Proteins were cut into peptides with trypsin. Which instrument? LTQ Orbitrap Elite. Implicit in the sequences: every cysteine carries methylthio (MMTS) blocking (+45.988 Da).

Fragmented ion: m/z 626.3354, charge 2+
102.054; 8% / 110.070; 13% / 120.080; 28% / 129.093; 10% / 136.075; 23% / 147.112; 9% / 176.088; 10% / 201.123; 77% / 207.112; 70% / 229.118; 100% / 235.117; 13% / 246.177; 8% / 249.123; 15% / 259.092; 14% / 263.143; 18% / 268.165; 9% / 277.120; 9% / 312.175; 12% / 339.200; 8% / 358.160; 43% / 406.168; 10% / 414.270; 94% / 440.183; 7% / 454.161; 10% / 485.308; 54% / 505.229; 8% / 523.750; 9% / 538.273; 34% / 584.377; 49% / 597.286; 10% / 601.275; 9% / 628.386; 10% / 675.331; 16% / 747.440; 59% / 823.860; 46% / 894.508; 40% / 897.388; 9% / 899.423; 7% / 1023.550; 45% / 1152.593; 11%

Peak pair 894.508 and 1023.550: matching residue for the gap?
Here the gap is 129.042, a match for glutamate (E) with its residue mass of 129.043.

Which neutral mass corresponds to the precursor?
Mass (neutral) 1250.656 Da, computed as (m/z − 1.00728) × 2.

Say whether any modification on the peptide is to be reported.
No modifications to list.

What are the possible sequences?
1. VEEFYVAPAVK - 0.99

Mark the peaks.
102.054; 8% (Imm-E) / 110.070; 13% (?) / 120.080; 28% (Imm-F) / 129.093; 10% (?) / 136.075; 23% (Imm-Y) / 147.112; 9% (y1) / 176.088; 10% (?) / 201.123; 77% (a2) / 207.112; 70% (?) / 229.118; 100% (b2) / 235.117; 13% (?) / 246.177; 8% (?) / 249.123; 15% (internal EF-CO) / 259.092; 14% (internal EE) / 263.143; 18% (?) / 268.165; 9% (internal VAP) / 277.120; 9% (internal EF) / 312.175; 12% (?) / 339.200; 8% (internal VAPA) / 358.160; 43% (b3) / 406.168; 10% (?) / 414.270; 94% (y4) / 440.183; 7% (internal EFY) / 454.161; 10% (?) / 485.308; 54% (y5) / 505.229; 8% (b4) / 523.750; 9% (?) / 538.273; 34% (?) / 584.377; 49% (y6) / 597.286; 10% (?) / 601.275; 9% (?) / 628.386; 10% (?) / 675.331; 16% (?) / 747.440; 59% (y7) / 823.860; 46% (?) / 894.508; 40% (y8) / 897.388; 9% (?) / 899.423; 7% (?) / 1023.550; 45% (y9) / 1152.593; 11% (y10)

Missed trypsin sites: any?
None were missed.

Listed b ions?
b2, b3 and b4.

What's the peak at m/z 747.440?
Identity of m/z 747.440: y7 - the last 7 residues (YVAPAVK), charge 1+.

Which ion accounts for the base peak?
m/z 229.118 = b2; the first 2 residues (VE), charge 1+.